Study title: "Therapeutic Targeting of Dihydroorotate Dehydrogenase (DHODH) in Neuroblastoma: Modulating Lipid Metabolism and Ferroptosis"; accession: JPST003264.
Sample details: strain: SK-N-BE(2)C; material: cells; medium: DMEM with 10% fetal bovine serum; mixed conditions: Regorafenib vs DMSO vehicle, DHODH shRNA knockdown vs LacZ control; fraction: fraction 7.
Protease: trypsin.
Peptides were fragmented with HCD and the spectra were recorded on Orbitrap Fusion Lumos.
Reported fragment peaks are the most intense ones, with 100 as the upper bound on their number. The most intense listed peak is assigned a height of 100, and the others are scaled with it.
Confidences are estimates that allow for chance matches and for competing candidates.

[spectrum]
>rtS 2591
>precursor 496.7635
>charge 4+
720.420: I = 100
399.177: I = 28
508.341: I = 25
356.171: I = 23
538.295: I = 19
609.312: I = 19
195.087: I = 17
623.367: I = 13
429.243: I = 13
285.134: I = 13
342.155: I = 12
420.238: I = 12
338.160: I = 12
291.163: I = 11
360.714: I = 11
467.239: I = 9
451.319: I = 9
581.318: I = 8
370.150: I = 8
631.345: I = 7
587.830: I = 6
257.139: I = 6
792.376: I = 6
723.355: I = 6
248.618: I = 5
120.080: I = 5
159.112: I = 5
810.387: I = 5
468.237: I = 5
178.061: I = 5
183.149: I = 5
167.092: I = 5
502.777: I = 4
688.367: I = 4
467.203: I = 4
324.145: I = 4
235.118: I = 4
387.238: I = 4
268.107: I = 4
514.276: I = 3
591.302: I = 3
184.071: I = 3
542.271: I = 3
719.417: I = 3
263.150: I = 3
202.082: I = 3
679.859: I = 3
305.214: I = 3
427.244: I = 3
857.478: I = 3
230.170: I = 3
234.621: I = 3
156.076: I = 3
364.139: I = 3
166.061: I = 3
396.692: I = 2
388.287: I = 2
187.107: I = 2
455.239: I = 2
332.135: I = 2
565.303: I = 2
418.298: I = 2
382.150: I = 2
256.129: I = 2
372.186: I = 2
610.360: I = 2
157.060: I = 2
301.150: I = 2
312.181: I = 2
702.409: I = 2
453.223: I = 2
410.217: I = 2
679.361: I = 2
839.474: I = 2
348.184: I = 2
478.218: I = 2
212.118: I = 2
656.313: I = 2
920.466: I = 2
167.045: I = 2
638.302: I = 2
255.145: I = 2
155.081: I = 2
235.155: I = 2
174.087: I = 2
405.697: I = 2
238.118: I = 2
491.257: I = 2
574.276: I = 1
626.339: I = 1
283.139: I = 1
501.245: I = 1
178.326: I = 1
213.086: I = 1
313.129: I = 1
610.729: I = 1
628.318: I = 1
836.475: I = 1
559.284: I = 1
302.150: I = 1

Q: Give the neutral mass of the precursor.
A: Taking the proton mass 1.00728 off the m/z and then multiplying by 4 gives 1983.025 Da.

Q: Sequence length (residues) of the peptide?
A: Its length is 16 residues.

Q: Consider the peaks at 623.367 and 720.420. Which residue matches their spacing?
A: The interval measures 97.053 and matches proline (P), residue mass 97.053.

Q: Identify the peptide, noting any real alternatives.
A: GHFGPINSVAFHPDGK[TMTpro]
Reliability: 0.99

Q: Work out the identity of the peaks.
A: imm F 120.080 | internal GP 155.081 | internal SV-CO 159.112 | a2+ 167.092 | internal NS-CO 174.087 | internal NS-H2O 184.071 | internal SV 187.107 | b2+ 195.087 | internal NS 202.082 | internal PD 213.086 | internal HP 235.118 | b5++ 248.618 | internal HF-CO 257.139 | internal NSV-H2O 283.139 | internal HF 285.134 | internal NSV 301.150 | internal FGP 302.150 | tag ion 305.214 | b3-H2O+ 324.145 | b3+ 342.155 | internal AFH 356.171 | y4++ 360.714 | internal NSVA 372.186 | b8-H2O++ 396.692 | b4+ 399.177 | b8++ 405.697 | y5-H2O++ 420.238 | y5++ 429.243 | y1+ 451.319 | internal AFHP 453.223 | internal VAFH 455.239 | b5-H2O+ 478.218 | y6++ 502.777 | y2+ 508.341 | y7++ 538.295 | a6+ 581.318 | y8++ 587.830 | b6-H2O+ 591.302 | b6+ 609.312 | y3+ 623.367 | y9++ 631.345 | y10-H2O++ 679.361 | y10-NH3++ 679.859 | y10++ 688.367 | y4-H2O+ 702.409 | y4+ 720.420 | b7+ 723.355 | b8-H2O+ 792.376 | b8+ 810.387 | y5-H2O+ 839.474 | y5+ 857.478

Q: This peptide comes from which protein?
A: Eukaryotic translation initiation factor 3 subunit I (EIF3I, Q13347), residues 283 to 298.

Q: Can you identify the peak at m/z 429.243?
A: Ion: y5++. m/z: 429.243. Corresponds to the last 5 residues (HPDGK), charge 2+.